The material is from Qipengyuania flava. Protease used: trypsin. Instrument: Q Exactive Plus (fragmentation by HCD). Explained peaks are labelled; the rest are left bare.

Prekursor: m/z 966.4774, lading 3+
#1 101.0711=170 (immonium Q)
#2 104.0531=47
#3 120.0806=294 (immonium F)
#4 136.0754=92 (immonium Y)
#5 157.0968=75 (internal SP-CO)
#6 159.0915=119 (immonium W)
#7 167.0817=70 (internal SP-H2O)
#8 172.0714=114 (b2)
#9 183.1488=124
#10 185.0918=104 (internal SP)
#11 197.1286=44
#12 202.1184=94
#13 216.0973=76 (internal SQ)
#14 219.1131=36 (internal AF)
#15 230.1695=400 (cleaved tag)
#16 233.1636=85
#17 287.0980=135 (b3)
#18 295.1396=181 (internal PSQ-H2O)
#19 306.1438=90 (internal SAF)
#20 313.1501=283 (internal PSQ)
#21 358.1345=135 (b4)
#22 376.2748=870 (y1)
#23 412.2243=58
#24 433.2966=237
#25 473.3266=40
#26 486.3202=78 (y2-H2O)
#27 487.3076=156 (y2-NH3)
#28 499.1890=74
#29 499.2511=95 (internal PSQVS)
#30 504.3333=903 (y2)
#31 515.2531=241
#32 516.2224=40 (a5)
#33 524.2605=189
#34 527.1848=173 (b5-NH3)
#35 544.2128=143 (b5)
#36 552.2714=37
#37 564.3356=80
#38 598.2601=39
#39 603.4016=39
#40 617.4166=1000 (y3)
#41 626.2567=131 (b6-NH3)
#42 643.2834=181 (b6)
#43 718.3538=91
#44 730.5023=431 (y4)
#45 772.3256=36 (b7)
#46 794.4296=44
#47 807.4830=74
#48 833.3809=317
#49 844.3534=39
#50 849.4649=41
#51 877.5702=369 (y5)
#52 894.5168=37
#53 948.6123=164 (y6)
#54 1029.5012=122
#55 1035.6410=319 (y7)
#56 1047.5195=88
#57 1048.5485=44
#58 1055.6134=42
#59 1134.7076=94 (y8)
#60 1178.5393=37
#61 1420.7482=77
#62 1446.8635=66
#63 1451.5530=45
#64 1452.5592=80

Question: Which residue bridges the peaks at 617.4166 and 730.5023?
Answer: They sit 113.0857 apart, and that matches leucine or isoleucine (L/I) (residue mass 113.0841).

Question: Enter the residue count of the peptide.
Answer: The peptide has 25 residues.

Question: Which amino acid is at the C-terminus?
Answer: The residue is lysine (K).

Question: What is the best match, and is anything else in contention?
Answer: NGDAWVEAGGEDYSPSQVSAFILQK[TMT6plex], probability 0.99